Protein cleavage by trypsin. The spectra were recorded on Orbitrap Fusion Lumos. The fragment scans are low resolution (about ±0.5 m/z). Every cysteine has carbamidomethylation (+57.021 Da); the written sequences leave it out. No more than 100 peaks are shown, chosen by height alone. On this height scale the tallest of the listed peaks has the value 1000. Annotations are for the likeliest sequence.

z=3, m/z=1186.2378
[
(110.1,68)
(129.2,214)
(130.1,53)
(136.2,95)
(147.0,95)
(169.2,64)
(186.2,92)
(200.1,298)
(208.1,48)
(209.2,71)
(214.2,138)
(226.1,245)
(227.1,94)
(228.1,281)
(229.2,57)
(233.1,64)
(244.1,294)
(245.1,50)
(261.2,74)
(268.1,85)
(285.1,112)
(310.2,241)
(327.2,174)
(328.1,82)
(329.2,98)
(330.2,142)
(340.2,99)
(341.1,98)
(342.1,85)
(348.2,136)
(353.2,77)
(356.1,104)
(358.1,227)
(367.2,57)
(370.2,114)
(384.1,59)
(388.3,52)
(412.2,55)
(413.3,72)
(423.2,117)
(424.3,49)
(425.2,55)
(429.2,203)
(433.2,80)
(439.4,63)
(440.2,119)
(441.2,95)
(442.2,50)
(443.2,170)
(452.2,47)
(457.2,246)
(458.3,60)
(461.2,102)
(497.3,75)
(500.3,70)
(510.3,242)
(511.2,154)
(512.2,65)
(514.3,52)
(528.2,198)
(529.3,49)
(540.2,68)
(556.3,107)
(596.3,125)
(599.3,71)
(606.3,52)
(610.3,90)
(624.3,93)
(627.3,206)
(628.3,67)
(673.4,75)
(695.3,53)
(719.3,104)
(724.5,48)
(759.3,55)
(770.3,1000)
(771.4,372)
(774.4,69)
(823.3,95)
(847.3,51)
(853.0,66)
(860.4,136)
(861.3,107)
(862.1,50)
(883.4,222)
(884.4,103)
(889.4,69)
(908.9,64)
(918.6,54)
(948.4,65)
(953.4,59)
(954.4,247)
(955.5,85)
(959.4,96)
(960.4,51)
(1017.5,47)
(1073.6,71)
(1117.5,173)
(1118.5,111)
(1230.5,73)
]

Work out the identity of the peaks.
  147.0 y1 +K
  310.2 y2 +Y
  423.2 y3 +L
  510.3 y4 +S
  770.3 y6 +PY
  883.4 y7 +L
  954.4 y8 +A
  1117.5 y9 +Y
  918.6 y15++
  244.1 b2 +DK
  358.1 b3 +N
  457.2 b4 +V
  528.2 b5 +A
  627.3 b6 +V
  774.4 b7 +F
  889.4 b8 +D
  129.2 y1-H2O
  226.1 b2-H2O
  340.2 b3-H2O
  440.2 b4-NH3
  610.3 b6-NH3
  330.2 a3
  429.2 a4
  500.3 a5
  599.3 a6
  110.1 Imm-H
  458.3 b4 iso1
  529.3 b5 iso1
  628.3 b6 iso1
  771.4 y6 iso1
  884.4 y7 iso1
  955.5 y8 iso1
  1118.5 y9 iso1

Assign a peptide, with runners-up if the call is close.
1. DKNVAVFDTAFHQTM[Oxidation]PEESYLYALPYSLYK (prob. 99%)

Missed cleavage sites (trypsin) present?
Missed sites: 1, after K2.

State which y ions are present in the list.
y1, y2, y3, y4, y6, y7, y8, y9 and y15.

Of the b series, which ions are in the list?
b2, b3, b4, b5, b6, b7 and b8.

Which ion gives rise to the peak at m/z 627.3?
Ion b6 is the peak at m/z 627.3: the first 6 residues (DKNVAV), charge 1+.